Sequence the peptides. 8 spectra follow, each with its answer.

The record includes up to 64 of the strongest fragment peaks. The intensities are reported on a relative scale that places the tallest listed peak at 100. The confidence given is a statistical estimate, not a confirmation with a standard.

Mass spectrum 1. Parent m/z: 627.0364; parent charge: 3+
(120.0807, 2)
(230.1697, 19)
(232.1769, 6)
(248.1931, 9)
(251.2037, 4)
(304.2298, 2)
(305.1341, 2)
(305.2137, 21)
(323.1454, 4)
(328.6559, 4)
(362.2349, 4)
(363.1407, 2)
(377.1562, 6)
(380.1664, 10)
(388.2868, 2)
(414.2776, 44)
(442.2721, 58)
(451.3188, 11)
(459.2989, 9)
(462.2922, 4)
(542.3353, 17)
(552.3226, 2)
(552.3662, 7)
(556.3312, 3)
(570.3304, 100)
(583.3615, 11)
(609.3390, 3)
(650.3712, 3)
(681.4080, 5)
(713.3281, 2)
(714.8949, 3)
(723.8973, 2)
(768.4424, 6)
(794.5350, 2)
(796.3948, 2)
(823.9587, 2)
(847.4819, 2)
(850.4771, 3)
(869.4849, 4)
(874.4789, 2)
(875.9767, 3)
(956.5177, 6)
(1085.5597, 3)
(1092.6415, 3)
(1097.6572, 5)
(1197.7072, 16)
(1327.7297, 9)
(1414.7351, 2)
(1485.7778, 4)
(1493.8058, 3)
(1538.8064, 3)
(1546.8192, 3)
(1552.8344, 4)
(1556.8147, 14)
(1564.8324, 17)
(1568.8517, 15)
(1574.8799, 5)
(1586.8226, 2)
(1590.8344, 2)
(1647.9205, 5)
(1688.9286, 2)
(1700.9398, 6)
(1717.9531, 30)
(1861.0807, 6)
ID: (+304.21)-GK(+304.21)ESTSETK(+304.21)
Confidence in the match: highly likely
Mods: a TMTpro tag on the N-terminus, a TMTpro tag on K2 and a TMTpro tag on K9 | Molecular formula: C62[13C]21H142N14[15N]6O27 | Order not fixed by the main ion series: none
Explained peaks: 305.21 is whole tag; 362.23 is b1+; 451.32 is y1+; 462.29 is b3++; 552.37 is y2+; 556.33 is b5++; 681.41 is y3+; 714.89 is b8++; 768.44 is y4+; 794.54 is b2+; 869.48 is y5+; 956.52 is y6+; 1085.56 is y7+; 1327.73 is b7+

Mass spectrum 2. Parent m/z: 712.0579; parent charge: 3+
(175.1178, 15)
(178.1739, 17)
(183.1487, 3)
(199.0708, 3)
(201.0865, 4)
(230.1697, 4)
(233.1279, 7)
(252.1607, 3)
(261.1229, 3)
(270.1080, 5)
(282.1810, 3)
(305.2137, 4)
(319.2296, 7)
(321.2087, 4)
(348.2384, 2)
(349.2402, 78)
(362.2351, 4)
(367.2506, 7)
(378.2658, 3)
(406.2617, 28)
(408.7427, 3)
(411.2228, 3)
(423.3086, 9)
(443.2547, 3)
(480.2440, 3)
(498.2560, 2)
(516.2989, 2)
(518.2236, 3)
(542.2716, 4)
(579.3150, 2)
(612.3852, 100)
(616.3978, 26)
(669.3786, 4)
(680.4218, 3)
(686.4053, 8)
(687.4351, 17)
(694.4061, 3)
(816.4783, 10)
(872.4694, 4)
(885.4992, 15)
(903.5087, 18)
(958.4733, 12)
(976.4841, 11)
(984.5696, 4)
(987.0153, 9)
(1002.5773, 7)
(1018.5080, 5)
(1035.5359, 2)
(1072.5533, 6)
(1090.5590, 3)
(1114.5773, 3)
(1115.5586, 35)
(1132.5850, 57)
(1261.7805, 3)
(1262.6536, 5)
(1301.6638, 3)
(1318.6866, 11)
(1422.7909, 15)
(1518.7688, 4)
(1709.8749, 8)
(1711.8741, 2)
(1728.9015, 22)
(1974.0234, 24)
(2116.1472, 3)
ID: (+304.21)-TPLAESVPYGEAVANRR
Confidence in the match: almost certain
Mods: a TMTpro tag on the N-terminus | Molecular formula: C87[13C]7H153N25[15N]2O29 | Order not fixed by the main ion series: P2-L3, G10-E11, A12-V13, A14-R16
Explained peaks: 175.12 is y1+; 201.09 is int AE; 233.13 is int PY-CO; 261.12 is int PY; 282.18 is int PLA; 305.21 is whole tag; 378.27 is a1+; 406.26 is b1+; 411.22 is int PLAE; 498.26 is int PLAES; 516.30 is y4+; 518.22 is int PYGEA; 616.40 is b3+; 669.38 is y6-NH3+; 686.41 is y6+; 687.44 is b4+; 816.48 is b5+; 872.47 is y8+; 885.50 is b6-H2O+; 903.51 is b6+; 984.57 is b7-H2O+; 1002.58 is b7+; 1018.51 is y9-NH3+; 1035.54 is y9+; 1114.58 is y10-H2O+; 1115.56 is y10-NH3+; 1132.59 is y10+; 1301.66 is y12-NH3+; 1318.69 is y12+; 1518.77 is y14+; 1711.87 is y16-NH3+; 1728.90 is y16+

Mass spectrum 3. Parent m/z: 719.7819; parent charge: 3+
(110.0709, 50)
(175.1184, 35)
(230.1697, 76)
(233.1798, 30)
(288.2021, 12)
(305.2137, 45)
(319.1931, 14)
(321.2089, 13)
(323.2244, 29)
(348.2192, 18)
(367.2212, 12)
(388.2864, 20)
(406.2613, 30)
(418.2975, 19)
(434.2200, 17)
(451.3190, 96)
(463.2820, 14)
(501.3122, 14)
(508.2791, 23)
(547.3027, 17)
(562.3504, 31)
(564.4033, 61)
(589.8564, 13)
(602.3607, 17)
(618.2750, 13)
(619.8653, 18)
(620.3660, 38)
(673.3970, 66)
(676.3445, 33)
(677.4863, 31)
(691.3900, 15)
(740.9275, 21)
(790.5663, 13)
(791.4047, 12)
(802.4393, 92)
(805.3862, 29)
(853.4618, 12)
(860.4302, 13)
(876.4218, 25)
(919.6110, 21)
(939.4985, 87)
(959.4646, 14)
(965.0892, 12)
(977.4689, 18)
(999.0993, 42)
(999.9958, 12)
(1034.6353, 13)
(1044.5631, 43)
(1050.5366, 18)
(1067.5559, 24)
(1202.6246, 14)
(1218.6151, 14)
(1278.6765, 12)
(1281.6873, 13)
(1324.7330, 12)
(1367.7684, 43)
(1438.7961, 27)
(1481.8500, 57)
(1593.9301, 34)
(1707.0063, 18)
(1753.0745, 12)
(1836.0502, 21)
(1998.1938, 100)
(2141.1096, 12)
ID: (+304.21)-TGVEK(+304.21)DEIILK(+304.21)
Confidence in the match: almost certain
Mods: a TMTpro tag on the N-terminus, a TMTpro tag on K5 and a TMTpro tag on K11 | Molecular formula: C79[13C]21H172N16[15N]6O28 | Order not fixed by the main ion series: none
Explained peaks: 305.21 is whole tag; 406.26 is b1+; 451.32 is y1+; 463.28 is b2+; 562.35 is b3+; 564.40 is y2+; 619.87 is b6++; 677.49 is y3+; 691.39 is b4+; 740.93 is b8++; 790.57 is y4+; 919.61 is y5+; 1034.64 is y6+; 1367.77 is b7+; 1593.93 is b9+; 1707.01 is b10+

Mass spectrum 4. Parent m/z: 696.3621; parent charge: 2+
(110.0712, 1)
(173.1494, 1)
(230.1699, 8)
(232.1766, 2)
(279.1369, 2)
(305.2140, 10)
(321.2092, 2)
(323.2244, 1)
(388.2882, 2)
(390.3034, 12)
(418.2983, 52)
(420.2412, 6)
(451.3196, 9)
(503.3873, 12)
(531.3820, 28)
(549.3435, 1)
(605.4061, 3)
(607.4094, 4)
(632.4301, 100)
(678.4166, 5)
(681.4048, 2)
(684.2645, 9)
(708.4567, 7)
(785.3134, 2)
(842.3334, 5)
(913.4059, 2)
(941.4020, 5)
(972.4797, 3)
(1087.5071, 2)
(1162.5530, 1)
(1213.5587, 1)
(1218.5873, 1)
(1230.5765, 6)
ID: [+304.2071]-DC[+45.9877]DTGVK[+304.2071]
Confidence in the match: highly likely
Explained peaks: 305.21 is whole tag; 420.24 is b1+; 451.32 is y1+; 607.41 is y3+; 684.26 is b3+; 708.46 is y4+; 785.31 is b4+; 842.33 is b5+; 913.41 is a6+; 941.40 is b6+; 972.48 is y6+

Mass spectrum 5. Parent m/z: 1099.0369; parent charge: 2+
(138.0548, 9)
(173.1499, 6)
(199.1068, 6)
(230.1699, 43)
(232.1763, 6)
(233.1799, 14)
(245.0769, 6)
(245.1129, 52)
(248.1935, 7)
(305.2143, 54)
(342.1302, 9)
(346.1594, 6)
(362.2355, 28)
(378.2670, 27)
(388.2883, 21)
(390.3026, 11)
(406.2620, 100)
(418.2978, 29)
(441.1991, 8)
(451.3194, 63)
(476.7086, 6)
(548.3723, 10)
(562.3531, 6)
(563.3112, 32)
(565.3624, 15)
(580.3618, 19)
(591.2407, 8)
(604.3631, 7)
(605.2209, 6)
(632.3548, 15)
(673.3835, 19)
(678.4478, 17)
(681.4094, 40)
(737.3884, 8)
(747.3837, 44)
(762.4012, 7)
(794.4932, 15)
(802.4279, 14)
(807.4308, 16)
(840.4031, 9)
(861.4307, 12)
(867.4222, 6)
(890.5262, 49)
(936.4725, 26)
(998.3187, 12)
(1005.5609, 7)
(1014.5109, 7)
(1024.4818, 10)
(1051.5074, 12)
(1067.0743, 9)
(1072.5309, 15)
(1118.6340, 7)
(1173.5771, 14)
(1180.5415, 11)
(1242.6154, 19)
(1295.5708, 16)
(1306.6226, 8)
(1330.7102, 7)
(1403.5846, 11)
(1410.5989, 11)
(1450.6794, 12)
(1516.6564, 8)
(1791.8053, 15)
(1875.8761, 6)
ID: [+304.2071]-TPEDGGYTC[+45.9877]EITEK[+304.2071]
Confidence in the match: highly likely
Explained peaks: 305.21 is whole tag; 342.13 is int PED; 378.27 is a1+; 406.26 is b1+; 451.32 is y1+; 562.35 is y2-H2O+; 580.36 is y2+; 604.36 is a3+; 632.35 is b3+; 681.41 is y3+; 747.38 is b4+; 794.49 is y4+; 861.43 is b6+; 1024.48 is b7+; 1072.53 is y6+; 1173.58 is y7+; 1403.58 is b10+; 1450.68 is y10+; 1516.66 is b11+; 1791.81 is y13+

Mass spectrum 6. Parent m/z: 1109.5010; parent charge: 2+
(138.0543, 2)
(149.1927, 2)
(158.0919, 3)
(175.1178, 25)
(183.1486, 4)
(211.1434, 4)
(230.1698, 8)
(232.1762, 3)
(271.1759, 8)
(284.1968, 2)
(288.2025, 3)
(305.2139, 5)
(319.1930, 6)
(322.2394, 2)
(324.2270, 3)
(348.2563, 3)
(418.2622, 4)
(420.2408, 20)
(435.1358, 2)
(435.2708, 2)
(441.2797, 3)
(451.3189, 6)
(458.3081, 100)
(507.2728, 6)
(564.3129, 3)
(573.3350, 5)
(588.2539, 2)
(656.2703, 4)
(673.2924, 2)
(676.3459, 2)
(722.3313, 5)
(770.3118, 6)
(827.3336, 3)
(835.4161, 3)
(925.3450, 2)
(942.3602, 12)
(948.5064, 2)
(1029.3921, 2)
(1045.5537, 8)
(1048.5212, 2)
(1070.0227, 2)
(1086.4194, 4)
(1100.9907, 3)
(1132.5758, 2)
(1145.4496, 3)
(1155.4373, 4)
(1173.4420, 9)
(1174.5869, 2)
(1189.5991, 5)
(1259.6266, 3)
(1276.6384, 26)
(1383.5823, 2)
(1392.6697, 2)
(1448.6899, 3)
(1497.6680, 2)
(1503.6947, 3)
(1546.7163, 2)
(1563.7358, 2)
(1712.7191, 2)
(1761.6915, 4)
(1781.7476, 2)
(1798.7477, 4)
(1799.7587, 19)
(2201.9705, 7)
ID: [+304.2071]-DSC[+45.9877]NGDSGSPLLC[+45.9877]DGILR
Confidence in the match: highly likely
Explained peaks: 158.09 is y1-NH3+; 175.12 is y1+; 183.15 is int PL-CO; 211.14 is int PL; 271.18 is y2-NH3+; 284.20 is int GIL; 288.20 is y2+; 305.21 is whole tag; 324.23 is int PLL; 420.24 is b1+; 435.14 is int LC[+45.9877]DG; 441.28 is y4-NH3+; 458.31 is y4+; 507.27 is b2+; 573.34 is y5+; 588.25 is int PLLC[+45.9877]D; 656.27 is b3+; 722.33 is y6+; 770.31 is b4+; 827.33 is b5+; 835.42 is y7+; 942.36 is b6+; 948.51 is y8+; 1029.39 is b7+; 1045.55 is y9+; 1086.42 is b8+; 1100.99 is prec-NH3++; 1132.58 is y10+; 1145.45 is a9+; 1155.44 is b9-H2O+; 1173.44 is b9+; 1189.60 is y11+; 1276.64 is y12+; 1383.58 is b11+; 1448.69 is y14+; 1798.75 is y17+

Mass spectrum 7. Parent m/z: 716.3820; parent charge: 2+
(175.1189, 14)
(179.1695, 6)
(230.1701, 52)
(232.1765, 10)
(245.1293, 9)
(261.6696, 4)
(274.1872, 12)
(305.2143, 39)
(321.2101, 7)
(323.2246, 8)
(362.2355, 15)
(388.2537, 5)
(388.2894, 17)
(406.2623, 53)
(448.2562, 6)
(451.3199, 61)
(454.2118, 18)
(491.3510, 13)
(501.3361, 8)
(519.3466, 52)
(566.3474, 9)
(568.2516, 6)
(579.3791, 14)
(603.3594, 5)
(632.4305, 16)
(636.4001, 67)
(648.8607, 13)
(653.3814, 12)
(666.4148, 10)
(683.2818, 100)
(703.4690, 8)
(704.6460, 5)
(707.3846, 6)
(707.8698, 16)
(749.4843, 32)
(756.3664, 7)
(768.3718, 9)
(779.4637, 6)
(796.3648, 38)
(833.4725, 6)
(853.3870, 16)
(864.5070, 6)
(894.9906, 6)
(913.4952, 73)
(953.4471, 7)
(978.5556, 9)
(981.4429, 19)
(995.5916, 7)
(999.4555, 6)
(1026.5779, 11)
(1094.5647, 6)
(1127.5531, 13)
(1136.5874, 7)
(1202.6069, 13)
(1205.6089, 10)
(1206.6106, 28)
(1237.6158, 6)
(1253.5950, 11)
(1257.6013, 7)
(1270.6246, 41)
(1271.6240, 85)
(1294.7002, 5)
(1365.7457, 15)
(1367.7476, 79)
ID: [+304.2071]-C[+45.9877]NDIGQK[+304.2071]
Confidence in the match: highly likely
Explained peaks: 305.21 is whole tag; 451.32 is y1+; 454.21 is b1+; 568.25 is b2+; 579.38 is y2+; 636.40 is y3+; 683.28 is b3+; 707.38 is prec-H2O++; 707.87 is prec-NH3++; 749.48 is y4+; 768.37 is a4+; 796.36 is b4+; 853.39 is b5+; 864.51 is y5+; 953.45 is a6+; 978.56 is y6+; 981.44 is b6+

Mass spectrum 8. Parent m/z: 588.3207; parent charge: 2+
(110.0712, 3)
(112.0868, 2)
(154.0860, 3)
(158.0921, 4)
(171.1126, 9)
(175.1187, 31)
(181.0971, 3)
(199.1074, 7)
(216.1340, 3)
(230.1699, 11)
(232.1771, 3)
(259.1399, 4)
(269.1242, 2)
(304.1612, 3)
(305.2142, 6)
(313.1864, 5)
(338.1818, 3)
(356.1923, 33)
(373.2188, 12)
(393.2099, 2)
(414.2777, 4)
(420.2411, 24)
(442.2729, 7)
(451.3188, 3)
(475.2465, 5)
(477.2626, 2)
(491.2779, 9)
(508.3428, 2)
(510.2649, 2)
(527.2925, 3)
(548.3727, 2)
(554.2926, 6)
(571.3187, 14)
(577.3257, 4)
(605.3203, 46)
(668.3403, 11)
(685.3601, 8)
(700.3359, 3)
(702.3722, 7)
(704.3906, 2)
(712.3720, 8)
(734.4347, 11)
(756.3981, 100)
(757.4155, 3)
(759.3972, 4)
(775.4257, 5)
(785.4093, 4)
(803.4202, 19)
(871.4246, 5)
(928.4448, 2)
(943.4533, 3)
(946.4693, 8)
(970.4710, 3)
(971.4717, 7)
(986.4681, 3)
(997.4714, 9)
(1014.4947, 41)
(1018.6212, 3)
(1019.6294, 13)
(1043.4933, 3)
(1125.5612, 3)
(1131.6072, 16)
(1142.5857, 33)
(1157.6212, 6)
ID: (+304.21)-DANPTPTR
Confidence in the match: almost certain
Mods: a TMTpro tag on the N-terminus | Molecular formula: C43[13C]7H83N13[15N]2O17 | Order not fixed by the main ion series: P6-T7
Explained peaks: 112.09 is R-NH3 immonium; 158.09 is y1-NH3+; 171.11 is int PT-CO; 175.12 is y1+; 181.10 is int PT-H2O; 199.11 is int PT; 259.14 is y2-NH3+; 305.21 is whole tag; 356.19 is y3-NH3+; 373.22 is y3+; 420.24 is b1+; 491.28 is b2+; 554.29 is y5-NH3+; 571.32 is y5+; 577.33 is a3+; 605.32 is b3+; 668.34 is y6-NH3+; 685.36 is y6+; 702.37 is b4+; 756.40 is y7+; 775.43 is a5+; 785.41 is b5-H2O+; 803.42 is b5+

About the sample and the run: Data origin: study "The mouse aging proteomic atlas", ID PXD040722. Species: Mus musculus. Proteins were proteolysed with trypsin. The spectra were recorded on Orbitrap Fusion Lumos.